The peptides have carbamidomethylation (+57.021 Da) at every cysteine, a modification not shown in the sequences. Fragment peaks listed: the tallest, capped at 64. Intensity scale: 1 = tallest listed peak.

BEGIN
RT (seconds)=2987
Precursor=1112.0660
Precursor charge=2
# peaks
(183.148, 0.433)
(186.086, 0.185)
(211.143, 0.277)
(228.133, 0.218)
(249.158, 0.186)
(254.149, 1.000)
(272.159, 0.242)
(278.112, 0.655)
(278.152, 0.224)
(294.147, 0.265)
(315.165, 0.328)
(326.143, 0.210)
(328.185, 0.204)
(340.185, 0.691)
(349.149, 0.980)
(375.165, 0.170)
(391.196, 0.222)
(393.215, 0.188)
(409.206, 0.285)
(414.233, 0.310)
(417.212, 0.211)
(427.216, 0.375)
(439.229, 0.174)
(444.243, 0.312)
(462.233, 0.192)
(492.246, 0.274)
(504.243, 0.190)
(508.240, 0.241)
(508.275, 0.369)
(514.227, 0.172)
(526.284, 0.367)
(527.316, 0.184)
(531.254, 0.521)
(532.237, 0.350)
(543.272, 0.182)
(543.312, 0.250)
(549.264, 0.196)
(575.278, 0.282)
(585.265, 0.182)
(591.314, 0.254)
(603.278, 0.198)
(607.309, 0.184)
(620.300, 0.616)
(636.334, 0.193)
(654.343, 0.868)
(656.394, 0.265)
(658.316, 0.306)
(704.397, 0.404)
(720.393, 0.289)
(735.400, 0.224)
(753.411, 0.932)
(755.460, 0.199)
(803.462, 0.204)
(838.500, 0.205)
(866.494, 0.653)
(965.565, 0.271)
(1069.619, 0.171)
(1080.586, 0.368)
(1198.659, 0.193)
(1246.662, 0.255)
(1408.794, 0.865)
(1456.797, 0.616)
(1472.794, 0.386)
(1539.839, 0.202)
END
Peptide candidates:
  ASIYNAM(ox)PIESVQVLVDVMK | 95%
Formula: C98H163N23O31S2
Theoretical neutral mass: 2222.1327 Da
Intensity explained: 49%
Bond coverage: 10 of 19
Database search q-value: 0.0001
Protein: Phosphoserine aminotransferase (serC, A5FH28)
Protein's organism: Flavobacterium johnsoniae
Stretches of unproven order: A1-I3, Y4-N5, P8-I9, E10-Q13, D17-V18, M19-K20
Interpreted peaks:
254.15 b3-H2O
272.16 b3
278.15 y2
315.17 int(SVQ)
328.19 int(LVD)
340.19 int(PIE)
349.15 int(YNA)
391.20 int(IYN)
414.23 int(SVQV)
417.21 b4-H2O
427.22 int(PIES)
462.23 int(IYNA)
492.25 y4
526.28 int(PIESV)
531.25 b5-H2O
532.24 b5-NH3
549.26 b5
591.31 y5
603.28 b6-NH3
620.30 b6
654.34 int(PIESVQ)
704.40 y6
720.39 y13-NH3^2
803.46 y7
1246.66 y11
1456.80 y13
1539.84 y14-CH4SO

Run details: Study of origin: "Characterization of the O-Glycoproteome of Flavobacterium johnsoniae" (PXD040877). In terms of species, the sample is from Flavobacterium johnsoniae UW101. Conditions of this sample: strain: UW101; material: soluble fraction; extract: SDS-PAGE gel bands, trypsin digest. enzyme=trypsin. Mass spectrometer: Orbitrap Fusion Lumos.